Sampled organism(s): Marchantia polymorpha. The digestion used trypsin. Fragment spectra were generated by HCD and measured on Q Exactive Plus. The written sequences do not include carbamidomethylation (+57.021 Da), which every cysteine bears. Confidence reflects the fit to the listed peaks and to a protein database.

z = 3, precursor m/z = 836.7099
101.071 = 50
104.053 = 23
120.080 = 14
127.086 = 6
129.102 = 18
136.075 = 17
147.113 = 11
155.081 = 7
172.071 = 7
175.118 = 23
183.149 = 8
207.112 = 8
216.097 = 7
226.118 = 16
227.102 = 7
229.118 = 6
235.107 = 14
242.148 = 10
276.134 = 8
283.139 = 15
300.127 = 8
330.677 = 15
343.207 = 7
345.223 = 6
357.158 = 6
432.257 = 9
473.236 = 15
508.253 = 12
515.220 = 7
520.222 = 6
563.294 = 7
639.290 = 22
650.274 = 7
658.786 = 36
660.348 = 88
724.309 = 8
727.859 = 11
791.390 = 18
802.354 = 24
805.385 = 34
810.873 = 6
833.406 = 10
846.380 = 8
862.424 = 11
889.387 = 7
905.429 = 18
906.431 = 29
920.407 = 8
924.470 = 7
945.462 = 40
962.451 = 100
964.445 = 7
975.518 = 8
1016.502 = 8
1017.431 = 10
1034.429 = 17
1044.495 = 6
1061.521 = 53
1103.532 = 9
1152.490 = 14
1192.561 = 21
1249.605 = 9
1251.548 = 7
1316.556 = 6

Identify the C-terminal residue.
Arginine, written R.

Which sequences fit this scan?
GPQPQMYSQGNQMVGNMPMSGIR
Estimated confidence: 99%

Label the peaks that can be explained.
[(101.071, "Q immonium"), (104.053, "M immonium"), (127.086, "a2"), (136.075, "Y immonium"), (155.081, "b2"), (172.071, "internal GN"), (175.118, "y1"), (216.097, "internal SQ"), (226.118, "internal PQ"), (283.139, "b3"), (330.677, "y6++"), (345.223, "y3"), (357.158, "internal PQM"), (432.257, "y4"), (508.253, "b5"), (520.222, "internal PQMY"), (563.294, "y5"), (639.290, "b6"), (660.348, "y6"), (791.390, "y7"), (802.354, "b7"), (889.387, "b8"), (905.429, "y8"), (962.451, "y9"), (1044.495, "y10-NH3"), (1061.521, "y10"), (1192.561, "y11"), (1316.556, "b12")]

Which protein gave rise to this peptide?
Eukaryotic translation initiation factor 4 gamma 2 (AXG93_2145s1300, A0A176VZX5), residues 2048 to 2070 (not unique: other genes encoding it, 1).

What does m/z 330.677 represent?
The annotation at m/z 330.677 is y6++, which stands for the last 6 residues (PMSGIR), charge 2+.

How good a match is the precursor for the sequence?
Calculated m/z 836.7132 implies an error of -4.0 ppm.